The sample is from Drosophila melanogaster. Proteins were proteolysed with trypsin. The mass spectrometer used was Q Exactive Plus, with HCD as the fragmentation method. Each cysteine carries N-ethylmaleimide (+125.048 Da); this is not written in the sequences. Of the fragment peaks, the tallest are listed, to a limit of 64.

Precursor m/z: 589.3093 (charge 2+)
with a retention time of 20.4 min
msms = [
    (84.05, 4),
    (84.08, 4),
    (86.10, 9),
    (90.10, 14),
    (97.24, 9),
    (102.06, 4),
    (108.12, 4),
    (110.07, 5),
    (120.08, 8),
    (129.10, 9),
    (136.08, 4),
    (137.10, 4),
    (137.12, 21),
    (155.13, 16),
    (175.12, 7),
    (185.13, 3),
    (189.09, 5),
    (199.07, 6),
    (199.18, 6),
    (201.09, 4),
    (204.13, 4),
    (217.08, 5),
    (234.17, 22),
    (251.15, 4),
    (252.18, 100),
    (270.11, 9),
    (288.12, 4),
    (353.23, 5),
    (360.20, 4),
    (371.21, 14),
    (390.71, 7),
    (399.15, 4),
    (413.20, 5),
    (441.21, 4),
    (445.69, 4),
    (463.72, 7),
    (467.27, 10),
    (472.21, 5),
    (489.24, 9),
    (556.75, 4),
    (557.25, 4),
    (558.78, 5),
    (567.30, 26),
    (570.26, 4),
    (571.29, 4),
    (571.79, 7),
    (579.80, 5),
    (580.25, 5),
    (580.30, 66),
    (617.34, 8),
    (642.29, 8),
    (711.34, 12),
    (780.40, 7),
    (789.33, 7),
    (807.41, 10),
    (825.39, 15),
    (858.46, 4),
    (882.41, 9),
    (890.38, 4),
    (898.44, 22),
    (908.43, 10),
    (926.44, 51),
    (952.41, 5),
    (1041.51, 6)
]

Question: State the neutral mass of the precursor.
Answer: Evaluating 2 × (m/z − 1.00728) gives 1176.604 Da.

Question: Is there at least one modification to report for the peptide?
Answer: Yes, the following: a heavy SILAC label on R3 and a heavy SILAC label on K10.

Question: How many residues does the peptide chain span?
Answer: The peptide is 10 residues long.

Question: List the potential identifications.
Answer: FGR[+10.0083]PNENTPK[+8.0142]
Reliability: very strong

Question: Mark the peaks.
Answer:
* 252.18 = y2
* 580.30 = prec-H2O^2+
* 926.44 = b8
* 898.44 = a8
* 234.17 = y2-H2O
* 137.12 = y1-H2O
* 155.13 = y1
* 825.39 = b7
* 371.21 = b3
* 711.34 = b6
* 467.27 = y4
* 807.41 = y7
* 908.43 = b8-H2O
* 120.08 = immonium F
* 463.72 = b8^2+
* 413.20 = b7^2+
* 353.23 = y3
* 102.06 = immonium E
* 84.05 = immonium E-H2O

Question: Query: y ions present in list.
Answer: y1, y2, y3, y4 and y7.

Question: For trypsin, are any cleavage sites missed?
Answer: No missed sites.

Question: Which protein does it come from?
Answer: H/ACA ribonucleoprotein complex subunit 4 (Nop60B, O44081), residues 399 to 408; it is shared, with other genes numbering 1.

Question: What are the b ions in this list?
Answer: b3, b6, b7 and b8.